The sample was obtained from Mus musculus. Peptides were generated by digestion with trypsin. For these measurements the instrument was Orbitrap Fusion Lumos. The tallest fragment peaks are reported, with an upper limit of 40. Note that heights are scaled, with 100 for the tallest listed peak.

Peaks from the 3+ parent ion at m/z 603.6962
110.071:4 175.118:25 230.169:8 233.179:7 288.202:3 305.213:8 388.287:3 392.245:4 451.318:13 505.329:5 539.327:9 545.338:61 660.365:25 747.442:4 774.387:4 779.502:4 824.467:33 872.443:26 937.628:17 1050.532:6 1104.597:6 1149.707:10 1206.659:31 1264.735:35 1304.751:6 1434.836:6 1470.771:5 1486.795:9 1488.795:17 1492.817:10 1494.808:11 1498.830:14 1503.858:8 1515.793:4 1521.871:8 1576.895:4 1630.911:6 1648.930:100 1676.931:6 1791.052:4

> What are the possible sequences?
(tmtpro)-SLK(tmtpro)PDDLGSLR (confidence 99%)

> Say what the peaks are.
175.118 [y(1)], 288.202 [y(2)], 305.213 [intact tag], 392.245 [b(1)], 505.329 [b(2)], 545.338 [y(5)], 660.365 [y(6)], 872.443 [y(8)], 937.628 [b(3)], 1149.707 [b(5)], 1264.735 [b(6)], 1304.751 [y(9)], 1434.836 [b(8)], 1503.858 [b(9)-H2O], 1521.871 [b(9)]